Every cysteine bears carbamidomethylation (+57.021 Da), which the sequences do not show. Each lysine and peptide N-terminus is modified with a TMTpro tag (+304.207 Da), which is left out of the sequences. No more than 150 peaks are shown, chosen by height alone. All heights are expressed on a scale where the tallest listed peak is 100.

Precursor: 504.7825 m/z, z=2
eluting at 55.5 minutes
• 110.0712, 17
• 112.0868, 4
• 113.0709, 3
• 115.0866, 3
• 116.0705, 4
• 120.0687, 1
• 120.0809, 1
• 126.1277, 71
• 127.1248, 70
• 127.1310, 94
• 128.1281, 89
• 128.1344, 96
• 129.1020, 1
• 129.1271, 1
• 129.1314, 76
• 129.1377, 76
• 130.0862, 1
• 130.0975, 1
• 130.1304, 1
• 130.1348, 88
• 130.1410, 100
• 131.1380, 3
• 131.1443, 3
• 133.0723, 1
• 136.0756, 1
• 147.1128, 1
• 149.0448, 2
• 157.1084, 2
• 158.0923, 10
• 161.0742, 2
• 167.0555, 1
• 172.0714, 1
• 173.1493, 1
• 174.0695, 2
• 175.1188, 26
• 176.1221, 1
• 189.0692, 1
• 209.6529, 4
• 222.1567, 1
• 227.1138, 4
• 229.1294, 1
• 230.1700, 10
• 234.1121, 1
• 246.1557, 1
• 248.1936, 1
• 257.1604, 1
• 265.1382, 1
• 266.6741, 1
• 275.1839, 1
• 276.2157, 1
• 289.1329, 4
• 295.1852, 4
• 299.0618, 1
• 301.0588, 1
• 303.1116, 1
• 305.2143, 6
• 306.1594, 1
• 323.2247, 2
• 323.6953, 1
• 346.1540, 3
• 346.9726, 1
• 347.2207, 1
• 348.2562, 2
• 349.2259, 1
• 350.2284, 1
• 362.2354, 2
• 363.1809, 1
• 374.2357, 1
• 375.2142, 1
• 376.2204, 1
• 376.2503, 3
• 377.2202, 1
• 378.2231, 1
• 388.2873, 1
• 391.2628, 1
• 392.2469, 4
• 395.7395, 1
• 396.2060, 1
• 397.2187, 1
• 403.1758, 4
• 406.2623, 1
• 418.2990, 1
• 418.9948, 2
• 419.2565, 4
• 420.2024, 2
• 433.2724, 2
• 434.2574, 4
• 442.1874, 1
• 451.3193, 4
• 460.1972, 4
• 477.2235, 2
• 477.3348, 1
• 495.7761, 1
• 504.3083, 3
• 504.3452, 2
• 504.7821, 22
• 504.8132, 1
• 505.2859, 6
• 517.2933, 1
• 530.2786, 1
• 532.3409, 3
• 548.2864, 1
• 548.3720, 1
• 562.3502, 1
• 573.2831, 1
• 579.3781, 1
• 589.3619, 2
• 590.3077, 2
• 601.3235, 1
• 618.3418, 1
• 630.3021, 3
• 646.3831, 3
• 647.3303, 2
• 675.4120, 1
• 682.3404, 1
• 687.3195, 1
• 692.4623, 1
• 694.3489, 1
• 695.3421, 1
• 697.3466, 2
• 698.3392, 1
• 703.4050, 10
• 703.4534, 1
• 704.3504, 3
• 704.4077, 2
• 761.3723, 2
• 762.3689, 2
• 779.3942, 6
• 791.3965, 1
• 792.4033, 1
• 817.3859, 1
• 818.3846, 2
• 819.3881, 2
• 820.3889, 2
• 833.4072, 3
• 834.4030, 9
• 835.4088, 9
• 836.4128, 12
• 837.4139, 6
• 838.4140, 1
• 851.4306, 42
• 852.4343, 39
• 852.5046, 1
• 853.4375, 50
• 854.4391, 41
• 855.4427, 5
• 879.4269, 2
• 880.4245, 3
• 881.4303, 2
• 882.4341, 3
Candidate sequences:
1. GGLGGGMR (0.99)
Modifications: only the fixed ones | Calculated mass: 1007.5507 Da | Mass error: -0.2 ppm | Explained intensity: 70% | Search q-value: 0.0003 | Organism: Homo sapiens | Precursor neutral mass: 1007.550 Da
Peak annotations:
  175.1188 y1 +R
  306.1594 y2 +M
  363.1809 y3 +G
  420.2024 y4 +G
  477.2235 y5 +G
  590.3077 y6 +L
  647.3303 y7 +G
  362.2354 b1 +G
  419.2565 b2 +G
  532.3409 b3 +L
  589.3619 b4 +G
  646.3831 b5 +G
  703.4050 b6 +G
  157.1084 y1-H2O
  158.0923 y1-NH3
  289.1329 y2-NH3
  346.1540 y3-NH3
  403.1758 y4-NH3
  460.1972 y5-NH3
  573.2831 y6-NH3
  630.3021 y7-NH3
  391.2628 a2
  675.4120 a6
  495.7761 parent-H2O^2+
  504.7821 parent^2+
  172.0714 int(GGG)
  303.1116 int(GGGM)
  112.0868 imm R-NH3
  305.2143 intact tag
  126.1277 reporter
  127.1248 reporter
  127.1310 reporter
  128.1281 reporter
  128.1344 reporter
  129.1271 reporter
  129.1314 reporter
  129.1377 reporter
  130.1304 reporter
  130.1348 reporter
  130.1410 reporter
  131.1380 reporter
  131.1443 reporter
  176.1221 y1 iso1
  505.2859 parent^2+ iso1
  704.4077 b6 iso1

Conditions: The sample derives from Homo sapiens. Cleaved with trypsin. The instrument was Orbitrap Exploris 480, and the fragmentation method was HCD.